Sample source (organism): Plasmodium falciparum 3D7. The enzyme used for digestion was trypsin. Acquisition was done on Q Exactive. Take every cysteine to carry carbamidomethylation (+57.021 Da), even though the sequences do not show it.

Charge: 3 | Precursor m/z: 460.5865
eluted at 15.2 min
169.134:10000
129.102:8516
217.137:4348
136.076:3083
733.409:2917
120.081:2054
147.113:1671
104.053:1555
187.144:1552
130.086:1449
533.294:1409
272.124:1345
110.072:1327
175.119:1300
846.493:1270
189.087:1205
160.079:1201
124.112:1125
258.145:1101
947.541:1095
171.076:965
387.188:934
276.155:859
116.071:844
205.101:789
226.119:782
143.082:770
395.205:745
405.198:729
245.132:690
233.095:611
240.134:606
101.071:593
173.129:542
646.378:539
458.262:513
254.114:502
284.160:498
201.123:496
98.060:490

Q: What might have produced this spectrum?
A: LMTSTISIKEEK - 99%

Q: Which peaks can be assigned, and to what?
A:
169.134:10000 [?]
129.102:8516 [y1-H2O]
217.137:4348 [a2]
136.076:3083 [?]
733.409:2917 [y6]
120.081:2054 [?]
147.113:1671 [y1]
104.053:1555 [Imm-M]
187.144:1552 [?]
130.086:1449 [y1-NH3]
533.294:1409 [y4]
272.124:1345 [?]
110.072:1327 [?]
175.119:1300 [?]
846.493:1270 [y7]
189.087:1205 [?]
160.079:1201 [?]
124.112:1125 [?]
258.145:1101 [y2-H2O]
947.541:1095 [y8]
171.076:965 [?]
387.188:934 [y3-H2O]
276.155:859 [y2]
116.071:844 [?]
205.101:789 [?]
226.119:782 [?]
143.082:770 [?]
395.205:745 [?]
405.198:729 [y3]
245.132:690 [b2]
233.095:611 [?]
240.134:606 [?]
101.071:593 [?]
173.129:542 [?]
646.378:539 [y5]
458.262:513 [int. SIKE]
254.114:502 [?]
284.160:498 [?]
201.123:496 [?]
98.060:490 [?]